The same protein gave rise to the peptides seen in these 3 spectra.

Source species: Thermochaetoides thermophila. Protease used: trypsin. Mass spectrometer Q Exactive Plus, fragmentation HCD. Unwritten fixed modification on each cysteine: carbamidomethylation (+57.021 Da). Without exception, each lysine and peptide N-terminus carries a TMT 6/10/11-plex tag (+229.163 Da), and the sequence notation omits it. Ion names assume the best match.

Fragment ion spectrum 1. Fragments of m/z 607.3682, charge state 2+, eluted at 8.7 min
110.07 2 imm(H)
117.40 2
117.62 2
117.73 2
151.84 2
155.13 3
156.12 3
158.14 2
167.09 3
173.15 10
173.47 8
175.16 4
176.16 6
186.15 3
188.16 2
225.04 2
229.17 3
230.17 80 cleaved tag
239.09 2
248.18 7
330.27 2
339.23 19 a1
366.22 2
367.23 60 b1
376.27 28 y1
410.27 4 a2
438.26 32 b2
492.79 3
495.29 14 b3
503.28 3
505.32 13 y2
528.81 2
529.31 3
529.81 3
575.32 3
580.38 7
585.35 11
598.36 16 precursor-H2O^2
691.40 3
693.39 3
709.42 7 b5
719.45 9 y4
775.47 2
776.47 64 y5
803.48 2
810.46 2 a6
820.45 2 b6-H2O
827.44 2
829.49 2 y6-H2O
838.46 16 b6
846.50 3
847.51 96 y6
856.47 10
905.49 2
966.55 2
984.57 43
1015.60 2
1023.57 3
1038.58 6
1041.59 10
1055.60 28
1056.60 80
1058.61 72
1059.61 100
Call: HAGLTEK - highly likely, 90%

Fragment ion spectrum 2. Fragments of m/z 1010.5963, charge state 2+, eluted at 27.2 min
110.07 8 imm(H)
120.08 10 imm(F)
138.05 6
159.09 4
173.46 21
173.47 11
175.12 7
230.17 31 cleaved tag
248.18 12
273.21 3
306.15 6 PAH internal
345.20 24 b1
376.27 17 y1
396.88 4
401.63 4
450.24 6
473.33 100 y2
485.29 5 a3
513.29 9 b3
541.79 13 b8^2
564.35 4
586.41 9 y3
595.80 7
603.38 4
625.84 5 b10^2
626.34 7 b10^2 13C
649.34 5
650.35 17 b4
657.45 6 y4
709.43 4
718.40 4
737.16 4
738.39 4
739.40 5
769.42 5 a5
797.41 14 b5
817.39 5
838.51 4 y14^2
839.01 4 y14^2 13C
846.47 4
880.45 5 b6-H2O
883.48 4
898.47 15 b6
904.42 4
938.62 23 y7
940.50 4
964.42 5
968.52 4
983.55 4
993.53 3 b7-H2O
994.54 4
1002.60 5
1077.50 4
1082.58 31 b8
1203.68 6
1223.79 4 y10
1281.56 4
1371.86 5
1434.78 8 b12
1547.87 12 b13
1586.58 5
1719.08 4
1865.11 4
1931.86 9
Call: DPAHFTIAPALAIPK - highly likely, 90%

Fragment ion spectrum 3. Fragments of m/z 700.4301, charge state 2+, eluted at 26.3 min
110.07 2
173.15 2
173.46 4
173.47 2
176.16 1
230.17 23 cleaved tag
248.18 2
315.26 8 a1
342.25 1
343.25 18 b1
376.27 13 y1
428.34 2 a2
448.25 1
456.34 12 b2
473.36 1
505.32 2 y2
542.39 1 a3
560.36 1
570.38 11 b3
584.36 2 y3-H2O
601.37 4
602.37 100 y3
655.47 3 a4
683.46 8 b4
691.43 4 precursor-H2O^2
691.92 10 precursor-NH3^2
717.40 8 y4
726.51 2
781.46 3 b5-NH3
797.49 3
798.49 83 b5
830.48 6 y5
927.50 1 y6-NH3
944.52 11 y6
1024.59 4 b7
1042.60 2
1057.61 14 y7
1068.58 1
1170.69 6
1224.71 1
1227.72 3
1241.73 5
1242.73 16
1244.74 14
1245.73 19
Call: LLNLDPEK - almost certain, 99%

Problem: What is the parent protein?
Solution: acetyl-CoA C-acetyltransferase (CTHT_0054890, G0SBV1, Chaetomium thermophilum).

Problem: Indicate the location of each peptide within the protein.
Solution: DPAHFTIAPALAIPK (289-303), HAGLTEK (307-313), LLNLDPEK (334-341).

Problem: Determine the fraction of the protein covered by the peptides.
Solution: 30 of 398 residues covered (8%).